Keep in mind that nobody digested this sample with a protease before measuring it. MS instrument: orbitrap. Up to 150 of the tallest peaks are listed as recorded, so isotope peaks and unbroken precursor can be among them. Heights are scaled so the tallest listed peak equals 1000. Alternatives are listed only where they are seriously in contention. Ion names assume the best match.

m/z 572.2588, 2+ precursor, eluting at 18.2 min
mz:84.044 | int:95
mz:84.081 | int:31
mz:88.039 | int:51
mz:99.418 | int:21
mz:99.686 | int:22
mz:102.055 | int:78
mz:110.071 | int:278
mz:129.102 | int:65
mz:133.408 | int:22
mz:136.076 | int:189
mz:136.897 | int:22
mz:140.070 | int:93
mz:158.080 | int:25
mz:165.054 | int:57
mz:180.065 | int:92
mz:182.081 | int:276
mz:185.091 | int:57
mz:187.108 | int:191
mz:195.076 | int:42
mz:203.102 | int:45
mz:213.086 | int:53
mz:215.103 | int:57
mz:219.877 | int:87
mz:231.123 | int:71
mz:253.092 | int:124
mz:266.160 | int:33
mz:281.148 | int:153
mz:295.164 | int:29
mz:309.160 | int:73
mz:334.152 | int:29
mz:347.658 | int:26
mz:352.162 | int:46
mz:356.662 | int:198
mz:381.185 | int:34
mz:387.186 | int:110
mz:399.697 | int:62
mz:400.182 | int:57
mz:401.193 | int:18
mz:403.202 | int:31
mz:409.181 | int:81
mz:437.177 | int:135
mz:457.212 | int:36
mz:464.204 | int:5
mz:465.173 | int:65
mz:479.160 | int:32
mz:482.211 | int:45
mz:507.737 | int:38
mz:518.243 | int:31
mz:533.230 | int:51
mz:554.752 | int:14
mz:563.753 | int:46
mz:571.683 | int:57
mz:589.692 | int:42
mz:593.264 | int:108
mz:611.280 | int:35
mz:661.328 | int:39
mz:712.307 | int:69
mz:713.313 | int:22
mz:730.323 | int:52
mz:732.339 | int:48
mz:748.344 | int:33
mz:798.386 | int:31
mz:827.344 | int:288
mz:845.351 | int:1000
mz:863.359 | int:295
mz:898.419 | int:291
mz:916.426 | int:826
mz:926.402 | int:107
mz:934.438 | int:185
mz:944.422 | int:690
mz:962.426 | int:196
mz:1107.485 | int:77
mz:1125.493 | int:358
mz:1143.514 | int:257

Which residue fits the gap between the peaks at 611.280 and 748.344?
Gap of 137.064 observed, consistent with residue mass 137.059 for histidine (H).

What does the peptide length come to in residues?
A total of 9 residues.

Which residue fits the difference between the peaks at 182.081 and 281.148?
The step is 99.067; valine (V) has residue mass 99.068 and matches it.

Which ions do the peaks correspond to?
y1 +Y (182.081), y2 +V (281.148), y4 +HD (533.230), y5 +K (661.328), y6 +H (798.386), y6²⁺ (399.697), y7²⁺ +D (457.212), y8²⁺ +T (507.737), b5 (611.280), b6 +H (748.344), b7 +D (863.359), b8 +V (962.426), b2-H2O (213.086), b4-H2O (465.173), b5-H2O (593.264), b6-H2O (730.323), b7-H2O (845.351), b8-H2O (944.422), a1 (102.055), a2 (203.102), a8 (934.438), prec-NH3²⁺ (563.753), internal DV-CO (187.108), internal DV (215.103), internal DH (253.092), internal HK (266.160), internal HDV (352.162), internal DHK (381.185), internal DHKH (518.243), imm(E-H2O) (84.044), imm(K-NH3) (84.081), imm(D) (88.039), imm(H) (110.071), imm(Y) (136.076)

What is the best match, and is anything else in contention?
ETDHKHDVY (99%)

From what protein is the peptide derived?
Zinc finger protein 286A (ZNF286A, Q9HBT8), residues 186 to 194.

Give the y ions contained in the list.
y1, y2, y4, y5, y6, y7 and y8.

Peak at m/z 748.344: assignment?
Identity of m/z 748.344: b6 - the first 6 residues (ETDHKH), charge 1+.

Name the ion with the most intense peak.
The ion at m/z 845.351 is b7-H2O, corresponding to the first 7 residues (ETDHKHD), charge 1+ after loss of water.